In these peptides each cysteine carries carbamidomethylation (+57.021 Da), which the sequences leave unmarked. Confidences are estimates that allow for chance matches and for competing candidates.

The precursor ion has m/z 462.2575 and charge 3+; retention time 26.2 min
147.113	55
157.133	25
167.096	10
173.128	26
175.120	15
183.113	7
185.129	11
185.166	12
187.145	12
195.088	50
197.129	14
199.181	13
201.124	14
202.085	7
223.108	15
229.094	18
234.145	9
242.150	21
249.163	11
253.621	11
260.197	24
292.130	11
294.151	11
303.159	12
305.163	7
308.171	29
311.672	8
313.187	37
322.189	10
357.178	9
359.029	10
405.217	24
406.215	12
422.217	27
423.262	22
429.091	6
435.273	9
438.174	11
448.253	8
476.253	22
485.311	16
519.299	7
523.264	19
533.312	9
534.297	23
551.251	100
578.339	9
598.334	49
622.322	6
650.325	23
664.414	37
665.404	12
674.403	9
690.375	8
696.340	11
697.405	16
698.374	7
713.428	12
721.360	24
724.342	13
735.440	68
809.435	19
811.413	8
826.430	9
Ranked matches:
1) GHINEVAIQYIK, probability 99%
Modified residues: none
Molecular formula: C63H101N17O18
Precursor mass error: -0.3 ppm
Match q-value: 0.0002
Measured neutral mass: 1383.751 Da
Order taken from the database: G1-H2, I8-Q9
Assigned peaks: 147.113 [y1]; 157.133 [int(AI-CO)]; 167.096 [a2]; 185.129 [int(AI)]; 195.088 [b2]; 242.150 [int(IQ)]; 260.197 [y2]; 292.130 [int(QY)]; 308.171 [b3]; 313.187 [int(AIQ)]; 357.178 [int(INE)]; 405.217 [int(IQY)]; 422.217 [b4]; 423.262 [y3]; 476.253 [int(AIQY)]; 523.264 [a5]; 533.312 [y4-H2O]; 534.297 [y4-NH3]; 551.251 [b5]; 650.325 [b6]; 664.414 [y5]; 721.360 [b7]; 735.440 [y6]

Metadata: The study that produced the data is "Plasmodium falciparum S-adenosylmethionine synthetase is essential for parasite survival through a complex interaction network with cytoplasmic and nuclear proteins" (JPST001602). Conditions of this sample: organism: Plasmodium falciparum; strain: NF54; extract: streptavidin pull-down of biotinylated proteins; method: nanoLC-MS/MS Orbitrap Exploris 480 DDA positive mode. Protease for the digest: trypsin. The fragmentation method was HCD.